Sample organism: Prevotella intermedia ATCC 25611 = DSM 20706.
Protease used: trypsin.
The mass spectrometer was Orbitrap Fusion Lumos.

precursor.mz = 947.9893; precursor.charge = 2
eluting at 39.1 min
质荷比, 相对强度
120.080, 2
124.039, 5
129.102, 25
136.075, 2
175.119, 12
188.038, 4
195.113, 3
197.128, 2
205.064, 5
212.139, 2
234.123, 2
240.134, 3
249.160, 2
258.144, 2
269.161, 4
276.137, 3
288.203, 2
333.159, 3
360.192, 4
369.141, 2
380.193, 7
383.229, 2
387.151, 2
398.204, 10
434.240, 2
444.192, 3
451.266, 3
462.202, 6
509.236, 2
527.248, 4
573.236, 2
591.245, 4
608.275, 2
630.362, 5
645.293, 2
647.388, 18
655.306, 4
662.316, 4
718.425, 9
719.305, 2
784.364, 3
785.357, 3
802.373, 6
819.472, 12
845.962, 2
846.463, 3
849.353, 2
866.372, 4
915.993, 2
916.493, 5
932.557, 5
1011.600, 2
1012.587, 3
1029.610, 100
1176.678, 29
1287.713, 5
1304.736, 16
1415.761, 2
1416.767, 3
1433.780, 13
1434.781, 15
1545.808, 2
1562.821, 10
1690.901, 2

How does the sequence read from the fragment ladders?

The precursor at m/z 947.9893, charge 2+, has a neutral mass of 1893.964 Da.

y ladder as read from the C-terminus, with water plus a proton (19.018) as the base:
y1 175.119: +156.101 = R
y2 288.203: +113.084 = L/I
y3 451.266: +163.063 = Y
y5 647.388: +196.122 = a gap, perhaps P + V
y6 718.425: +71.037 = A
y7 819.472: +101.047 = T
y8 932.557: +113.085 = L/I
y9 1029.610: +97.053 = P
y10 1176.678: +147.068 = F
y11 1304.736: +128.058 = Q
y12 1433.780: +129.044 = E
y13 1562.821: +129.041 = E
From the last y ion to the whole peptide (MH+): 332.15 = an open gap

b ions read from the N-terminal end; the starting point is a proton (1.007):
b2 205.064: +204.057 = a gap, perhaps G + M(+15.99)
b3 333.159: +128.095 = K
b4 462.202: +129.043 = E
b5 591.245: +129.043 = E
b6 719.305: +128.060 = Q
b7 866.372: +147.067 = F

Result: {204.057}KEEQFPLTA{196.122}YLR, incomplete where a mass is shown. I and L are not distinguished.

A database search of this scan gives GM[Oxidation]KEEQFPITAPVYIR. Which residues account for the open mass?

- GM[Oxidation]: calculated 204.057, observed 204.057
- PV: calculated 196.121, observed 196.122
Whole peptide: calculated 1893.966 Da, measured 1893.964.

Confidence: near certain
Identified fragments: y1 = 175.119, y2 = 288.203, y3 = 451.266, y5 = 647.388, y6 = 718.425, y7 = 819.472, y8 = 932.557, y9 = 1029.610, y10 = 1176.678, y11 = 1304.736, y12 = 1433.780, y13 = 1562.821, y14++ = 845.962, b2 = 205.064, b3 = 333.159, b4 = 462.202, b5 = 591.245, b6 = 719.305, b7 = 866.372, y3-NH3 = 434.240, y5-NH3 = 630.362, y9-H2O = 1011.600, y9-NH3 = 1012.587, y11-NH3 = 1287.713, y12-H2O = 1415.761, y13-NH3 = 1545.808, b3-CH4SO = 269.161, b4-CH4SO = 398.204, b4-H2O = 444.192, b5-CH4SO = 527.248, b5-H2O = 573.236, b6-CH4SO = 655.306, b7-CH4SO = 802.373, precursor-CH4SO++ = 915.993, int. PV = 197.128, int. KE-H2O = 240.134, int. KE = 258.144, int. M[Oxidation]K = 276.137, int. PVY = 360.192, int. EEQ-H2O = 369.141, int. PITA = 383.229, int. EEQ = 387.151, immonium F = 120.080, immonium Y = 136.075, y14++ isotope = 846.463, precursor-CH4SO++ isotope = 916.493, y12-H2O isotope = 1416.767, y12 isotope = 1434.781